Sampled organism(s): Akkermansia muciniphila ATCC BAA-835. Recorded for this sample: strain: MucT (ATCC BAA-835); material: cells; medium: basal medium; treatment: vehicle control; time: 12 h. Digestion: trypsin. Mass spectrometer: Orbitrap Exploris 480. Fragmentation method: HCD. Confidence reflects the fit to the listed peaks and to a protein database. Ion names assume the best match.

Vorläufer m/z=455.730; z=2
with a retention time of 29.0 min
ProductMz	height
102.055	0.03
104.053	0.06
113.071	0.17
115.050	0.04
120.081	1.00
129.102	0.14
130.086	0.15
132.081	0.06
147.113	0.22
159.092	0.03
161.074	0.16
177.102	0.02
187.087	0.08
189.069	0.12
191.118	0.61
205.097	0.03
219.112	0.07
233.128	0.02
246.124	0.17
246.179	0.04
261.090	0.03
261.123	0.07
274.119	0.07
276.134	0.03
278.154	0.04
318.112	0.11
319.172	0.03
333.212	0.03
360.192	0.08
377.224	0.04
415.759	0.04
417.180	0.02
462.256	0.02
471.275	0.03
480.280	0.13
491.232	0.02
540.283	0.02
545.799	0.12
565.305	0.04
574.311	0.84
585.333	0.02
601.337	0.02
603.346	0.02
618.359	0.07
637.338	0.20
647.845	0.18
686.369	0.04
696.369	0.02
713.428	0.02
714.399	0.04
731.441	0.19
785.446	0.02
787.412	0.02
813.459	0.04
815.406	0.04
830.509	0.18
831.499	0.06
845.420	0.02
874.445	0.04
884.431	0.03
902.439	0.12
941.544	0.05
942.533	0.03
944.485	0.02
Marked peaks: 147.113 [y1] | 637.338 [y5] | 246.124 [a2] | 130.086 [y1-NH3] | 129.102 [y1-H2O] | 360.192 [y3-NH3] | 274.119 [b2] | 261.123 [y2-NH3] | 104.053 [imm(M)] | 377.224 [y3] | 278.154 [y2] | 159.092 [imm(W)] | 319.172 [y5 2+] | 540.283 [y4]
Likeliest peptide: SWPYVMK, near certain, 99%
Molecular formula: C44H63N9O10S
Calculated mass: 909.4419 Da
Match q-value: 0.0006
Taxon: Akkermansia muciniphila
Precursor neutral mass: 909.445 Da
Residues the ladder does not order: S1-W2
Another precursor seems to contribute: AFGMEVLRESVK, 3+, precursor 455.91. Ions: 219.112 [b2] | 246.179 [y2] | 276.134 [b3] | 333.212 [y3] | 462.256 [y4] | 618.359 [y5] | 731.441 [y6] | 830.509 [y7]